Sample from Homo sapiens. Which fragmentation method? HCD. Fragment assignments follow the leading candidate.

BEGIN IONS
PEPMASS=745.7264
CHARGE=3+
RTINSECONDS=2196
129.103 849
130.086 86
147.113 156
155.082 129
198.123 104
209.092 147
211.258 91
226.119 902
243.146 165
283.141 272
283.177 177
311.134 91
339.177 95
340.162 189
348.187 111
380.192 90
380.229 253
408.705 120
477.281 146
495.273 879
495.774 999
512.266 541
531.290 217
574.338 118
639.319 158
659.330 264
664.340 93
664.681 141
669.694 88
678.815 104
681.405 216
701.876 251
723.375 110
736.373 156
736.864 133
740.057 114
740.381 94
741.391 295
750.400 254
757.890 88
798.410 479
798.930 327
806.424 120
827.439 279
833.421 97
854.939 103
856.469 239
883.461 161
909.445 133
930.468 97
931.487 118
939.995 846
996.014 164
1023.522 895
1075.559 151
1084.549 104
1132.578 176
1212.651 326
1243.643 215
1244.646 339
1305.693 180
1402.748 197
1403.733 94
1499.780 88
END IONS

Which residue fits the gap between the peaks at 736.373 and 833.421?
A difference of 97.048 is observed; it matches proline (P), residue mass 97.053.

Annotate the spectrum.
147.113	y1
348.187	y4
741.391	y8
798.410	y9
1023.522	y11
512.266	y11(2+)
1305.693	y14
1402.748	y15
701.876	y15(2+)
1499.780	y16
750.400	y16(2+)
798.930	y17(2+)
827.439	y18(2+)
939.995	y20(2+)
669.694	y21(3+)
639.319	b7
736.373	b8
833.421	b9
930.468	b10
1084.549	b12
1212.651	b13
129.103	y1-H2O
130.086	y1-NH3
723.375	y8-H2O
909.445	y10-NH3
931.487	y20-NH3(2+)
339.177	b4-H2O
340.162	b4-NH3
283.141	b6-NH3(2+)
408.705	b9-NH3(2+)
740.057	precursor-NH3(3+)
155.082	internal-GP
198.123	internal-PQ-CO
226.119	internal-PQ
243.146	internal-NK
283.177	internal-PGK
380.192	internal-PQGP
380.229	internal-PPGK
477.281	internal-PPPGK
574.338	internal-PPPPGK

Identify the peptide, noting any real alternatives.
GGNKPQGPPPPGKPQGPPAQGGSK (almost certain, 98%)